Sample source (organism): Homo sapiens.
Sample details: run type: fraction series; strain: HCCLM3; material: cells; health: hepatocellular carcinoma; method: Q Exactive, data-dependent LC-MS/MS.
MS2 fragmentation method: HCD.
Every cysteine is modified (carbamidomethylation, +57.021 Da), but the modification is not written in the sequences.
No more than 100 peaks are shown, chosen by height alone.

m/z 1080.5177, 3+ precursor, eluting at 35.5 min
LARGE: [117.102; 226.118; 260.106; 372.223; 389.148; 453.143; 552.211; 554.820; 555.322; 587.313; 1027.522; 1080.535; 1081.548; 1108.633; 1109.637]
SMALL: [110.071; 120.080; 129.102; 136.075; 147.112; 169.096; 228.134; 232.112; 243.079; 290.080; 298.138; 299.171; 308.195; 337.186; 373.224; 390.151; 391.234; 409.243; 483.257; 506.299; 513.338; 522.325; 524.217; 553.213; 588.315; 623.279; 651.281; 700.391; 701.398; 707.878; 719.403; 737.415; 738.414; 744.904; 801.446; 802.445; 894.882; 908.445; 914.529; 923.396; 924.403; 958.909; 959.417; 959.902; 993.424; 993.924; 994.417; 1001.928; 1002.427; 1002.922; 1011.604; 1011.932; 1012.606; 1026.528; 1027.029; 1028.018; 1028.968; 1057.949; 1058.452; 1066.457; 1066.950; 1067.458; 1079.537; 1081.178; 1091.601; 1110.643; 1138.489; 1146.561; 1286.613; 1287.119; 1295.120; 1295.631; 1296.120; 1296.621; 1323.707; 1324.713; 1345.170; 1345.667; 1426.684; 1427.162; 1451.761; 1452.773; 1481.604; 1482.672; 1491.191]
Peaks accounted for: 147.11 -> y1 +K, 372.22 -> y3 +PQ, 587.31 -> y5 +SQ, 700.39 -> y6 +I, 801.45 -> y7 +T, 914.53 -> y8 +L, 506.30 -> y9 2+ +P, 1108.63 -> y10 +P, 554.82 -> y10 2+, 1323.71 -> y12 +SQ, 1451.76 -> y14 +GA, 1295.12 -> y24 2+, 260.11 -> b2 +VC, 389.15 -> b3 +E, 552.21 -> b4 +Y, 651.28 -> b5 +V, 894.88 -> b15 2+, 923.40 -> b16 2+ +G, 958.91 -> b17 2+ +A, 1002.43 -> b18 2+ +S, 1066.46 -> b19 2+ +Q, 129.10 -> y1-H2O, 483.26 -> y4-NH3, 1091.60 -> y10-NH3, 1286.61 -> y24-NH3 2+, 993.42 -> b18-H2O 2+, 1057.95 -> b19-NH3 2+, 232.11 -> a2, 524.22 -> a4, 226.12 -> internal-QP, 290.08 -> internal-CE, 308.20 -> internal-PPL, 409.24 -> internal-PPLT, 453.14 -> internal-CEY, 522.33 -> internal-PPLTI, 110.07 -> imm(H), 120.08 -> imm(F), 136.08 -> imm(Y), 373.22 -> y3 isotope, 390.15 -> b3 isotope, 553.21 -> b4 isotope, 555.32 -> y10 2+ isotope, 588.32 -> y5 isotope, 701.40 -> y6 isotope, 802.45 -> y7 isotope, 959.42 -> b17 2+ isotope, 993.92 -> b18-H2O 2+ isotope, 994.42 -> b18-H2O 2+ 2nd isotope, 1002.92 -> b18 2+ isotope, 1058.45 -> b19-NH3 2+ isotope, 1066.95 -> b19 2+ isotope, 1067.46 -> b19 2+ 2nd isotope, 1109.64 -> y10 isotope, 1110.64 -> y10 2nd isotope, 1287.12 -> y24-NH3 2+ isotope, 1295.63 -> y24 2+ isotope, 1324.71 -> y12 isotope, 1452.77 -> y14 isotope
Shortlist:
1) VCEYVGTLEHNHFSDGASQPPLTISQPQK 99%
Molecular formula: C141H215N39O47S
Error: -1.3 ppm
Measured neutral mass: 3238.531 Da